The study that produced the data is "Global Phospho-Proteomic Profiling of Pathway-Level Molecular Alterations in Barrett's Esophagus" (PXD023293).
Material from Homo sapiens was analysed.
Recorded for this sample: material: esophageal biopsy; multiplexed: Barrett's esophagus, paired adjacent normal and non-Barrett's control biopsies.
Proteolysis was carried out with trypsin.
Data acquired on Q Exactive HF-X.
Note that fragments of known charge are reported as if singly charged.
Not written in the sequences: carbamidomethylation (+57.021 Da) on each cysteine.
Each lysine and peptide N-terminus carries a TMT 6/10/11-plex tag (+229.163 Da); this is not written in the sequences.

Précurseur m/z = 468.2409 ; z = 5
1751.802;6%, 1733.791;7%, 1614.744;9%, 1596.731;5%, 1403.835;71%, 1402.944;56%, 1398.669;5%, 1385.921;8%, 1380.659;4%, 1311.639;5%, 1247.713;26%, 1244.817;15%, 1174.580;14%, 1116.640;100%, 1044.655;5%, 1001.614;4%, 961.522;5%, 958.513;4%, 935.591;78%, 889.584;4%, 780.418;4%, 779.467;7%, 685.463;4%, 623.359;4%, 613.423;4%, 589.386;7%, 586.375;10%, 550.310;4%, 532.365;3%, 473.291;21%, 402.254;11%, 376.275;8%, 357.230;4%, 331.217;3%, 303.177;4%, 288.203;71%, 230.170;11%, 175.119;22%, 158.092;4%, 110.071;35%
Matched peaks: 110.071 imm. H, 158.092 y1-NH3+, 175.119 y1+, 230.170 whole tag, 303.177 y2+, 331.217 b1+, 402.254 b2+, 473.291 b3+, 586.375 b4+, 1174.580 y9+, 1311.639 y10+, 1380.659 y11-H2O+, 1398.669 y11+, 1596.731 y13-H2O+, 1614.744 y13+, 1733.791 y14-H2O+, 1751.802 y14+
Top candidate: TAALHSESHTERDQEIQR
How sure: 0.99
Calculated monoisotopic mass: 2336.1672 Da
Error: +0.4 ppm
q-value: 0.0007
Source protein: Liprin-beta-2 (PPFIBP2, Q8ND30)
Observed mass: 2336.168 Da
Order not fixed by the main ion series: S6-E7, T10-I16